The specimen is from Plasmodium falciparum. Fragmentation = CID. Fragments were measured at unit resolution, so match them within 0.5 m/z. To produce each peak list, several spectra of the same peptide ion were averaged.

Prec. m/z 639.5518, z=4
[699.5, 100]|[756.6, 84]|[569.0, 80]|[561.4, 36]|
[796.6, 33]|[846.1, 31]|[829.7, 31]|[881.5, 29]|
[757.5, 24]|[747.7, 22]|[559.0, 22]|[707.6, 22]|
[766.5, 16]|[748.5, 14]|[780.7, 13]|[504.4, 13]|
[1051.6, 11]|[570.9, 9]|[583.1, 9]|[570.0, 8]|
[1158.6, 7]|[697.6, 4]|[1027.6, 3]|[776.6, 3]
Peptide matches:
1) IKFDDFDYNYLNELHKSVS(ph)K 0.45
2) IKFDDFDYNYLNELHKS(ph)VSK 0.45
3) something else 0.10
Annotated peaks, assuming the first: 561.4 [y9++], 699.5 [y11++], 756.6 [y12++], 559.0 [y13+++], 504.4 [b4+], 766.5 [b6+], 881.5 [b7+], 1158.6 [b9+], 780.7 [y7-H3PO4+], 569.0 [y10-H3PO4++], 707.6 [y12-H3PO4++], 1027.6 [b8-NH3+]